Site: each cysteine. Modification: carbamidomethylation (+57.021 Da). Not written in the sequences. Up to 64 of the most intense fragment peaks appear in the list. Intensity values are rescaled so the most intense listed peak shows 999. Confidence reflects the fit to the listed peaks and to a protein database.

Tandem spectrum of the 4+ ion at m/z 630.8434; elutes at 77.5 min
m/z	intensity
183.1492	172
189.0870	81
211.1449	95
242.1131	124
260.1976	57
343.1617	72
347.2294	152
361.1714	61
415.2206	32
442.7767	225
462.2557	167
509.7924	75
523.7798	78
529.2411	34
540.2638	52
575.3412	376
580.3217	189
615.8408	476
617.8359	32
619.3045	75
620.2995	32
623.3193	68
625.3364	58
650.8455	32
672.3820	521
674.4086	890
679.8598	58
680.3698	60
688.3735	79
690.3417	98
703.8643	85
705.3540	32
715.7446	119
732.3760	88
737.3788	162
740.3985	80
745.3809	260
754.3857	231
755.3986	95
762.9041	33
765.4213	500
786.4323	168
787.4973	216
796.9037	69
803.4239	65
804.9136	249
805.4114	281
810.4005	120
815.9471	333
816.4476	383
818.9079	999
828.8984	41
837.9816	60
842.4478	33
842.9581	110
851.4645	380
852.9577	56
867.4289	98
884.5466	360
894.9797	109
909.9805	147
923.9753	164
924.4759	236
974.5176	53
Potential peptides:
1. YPDSRISRLFNGTEPIVLDSLK 0.99
PTMs: none
Chemical formula: C113H182N30O35
Mass error: +2.4 ppm
Intensity explained: 49%
Bond coverage: 12 of 21
From protein: BTB/POZ domain-containing protein KCTD15 (KCTD15, Q96SI1)
Position in protein: 77-98
Protein's organism: Homo sapiens
Residues whose order the peaks leave open: P2-D3, S4-I6, S7-G12, L21-K22
Peaks accounted for:
y2 260.1976
y3 347.2294
y4 462.2557
y5 575.3412
y6 674.4086
y7 787.4973
y8 884.5466
y8 2+ 442.7767
y19 3+ 715.7446
y21 3+ 786.4323
b6 732.3760
b12 2+ 703.8643
b13 2+ 754.3857
b14 2+ 818.9079
b15 2+ 867.4289
b16 2+ 923.9753
b13-H2O 2+ 745.3809
b14-NH3 2+ 810.4005
int. PI-CO 183.1492
int. PI 211.1449
int. VLDS 415.2206
b16 2+ isotope 924.4759

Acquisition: The material is from Homo sapiens. For digestion, trypsin was used. Which fragmentation method? HCD.